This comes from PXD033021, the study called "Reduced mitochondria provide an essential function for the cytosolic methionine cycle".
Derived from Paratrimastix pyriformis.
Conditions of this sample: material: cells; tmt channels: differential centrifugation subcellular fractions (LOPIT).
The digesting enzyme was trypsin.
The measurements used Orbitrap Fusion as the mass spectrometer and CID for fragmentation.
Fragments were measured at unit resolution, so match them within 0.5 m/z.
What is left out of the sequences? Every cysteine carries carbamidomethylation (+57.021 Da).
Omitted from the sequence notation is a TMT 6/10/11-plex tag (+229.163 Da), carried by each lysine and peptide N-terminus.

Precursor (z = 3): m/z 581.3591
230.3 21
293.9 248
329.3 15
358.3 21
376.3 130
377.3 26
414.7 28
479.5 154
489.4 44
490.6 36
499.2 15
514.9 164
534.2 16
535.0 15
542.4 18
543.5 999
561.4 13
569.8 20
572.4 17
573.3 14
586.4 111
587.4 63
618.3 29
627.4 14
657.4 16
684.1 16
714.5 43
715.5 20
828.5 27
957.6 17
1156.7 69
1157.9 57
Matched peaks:
mz,ion
376.3,y1
489.4,y2
586.4,y3
293.9,y3²⁺
714.5,y5
561.4,b3
828.5,b6
414.7,b6²⁺
957.6,b7
479.5,b7²⁺
543.5,b9²⁺
1156.7,b10
377.3,y1 13C
1157.9,b10 13C
Top candidate: LFAGPLEAGAPLK
Certainty: 0.99
Lower-ranked matches: none
Modifications: only the fixed ones; Molecular formula: C77[13C]8H138N16[15N]2O20; Precursor mass error: +0.6 ppm; Matched intensity: 79%; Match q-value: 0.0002; From protein: E3 ubiquitin-protein ligase (PAPYR_5673, A0ABQ8UGX6); Position in protein: 2096-2108; Taxon: Paratrimastix pyriformis